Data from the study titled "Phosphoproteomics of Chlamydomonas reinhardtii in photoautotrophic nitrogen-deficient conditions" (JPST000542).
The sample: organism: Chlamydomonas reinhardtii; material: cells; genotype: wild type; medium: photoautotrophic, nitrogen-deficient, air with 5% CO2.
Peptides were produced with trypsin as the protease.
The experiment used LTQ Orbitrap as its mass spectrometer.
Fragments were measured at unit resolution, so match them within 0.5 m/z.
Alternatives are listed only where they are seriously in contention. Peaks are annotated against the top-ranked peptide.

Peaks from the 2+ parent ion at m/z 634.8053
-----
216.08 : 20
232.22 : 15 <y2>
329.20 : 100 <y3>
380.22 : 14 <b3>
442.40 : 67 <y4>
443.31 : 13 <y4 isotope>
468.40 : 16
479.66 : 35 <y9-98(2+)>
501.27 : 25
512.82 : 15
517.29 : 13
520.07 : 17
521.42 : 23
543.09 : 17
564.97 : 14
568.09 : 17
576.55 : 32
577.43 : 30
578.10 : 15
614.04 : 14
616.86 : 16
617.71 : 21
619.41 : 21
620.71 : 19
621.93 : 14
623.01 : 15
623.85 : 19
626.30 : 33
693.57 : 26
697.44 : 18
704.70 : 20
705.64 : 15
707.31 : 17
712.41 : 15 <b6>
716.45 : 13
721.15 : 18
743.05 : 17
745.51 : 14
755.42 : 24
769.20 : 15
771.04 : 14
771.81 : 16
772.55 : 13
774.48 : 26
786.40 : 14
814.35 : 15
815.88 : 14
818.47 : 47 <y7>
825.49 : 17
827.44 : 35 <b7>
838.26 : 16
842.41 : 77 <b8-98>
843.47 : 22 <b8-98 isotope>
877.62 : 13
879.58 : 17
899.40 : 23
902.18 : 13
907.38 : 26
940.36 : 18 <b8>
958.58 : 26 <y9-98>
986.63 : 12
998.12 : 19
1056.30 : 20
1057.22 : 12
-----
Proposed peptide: LVS[Phospho]ANFDLPGR 99%
Modifications: phosphorylation on S3; Molecular formula: C53H86N15O19P; Error: -0.1 ppm; Matched intensity: 34%; Backbone bonds with an ion: 6 of 10; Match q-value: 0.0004; Precursor neutral mass: 1267.596 Da; Order not fixed by the main ion series: L1-S3, N5-F6, G10-R11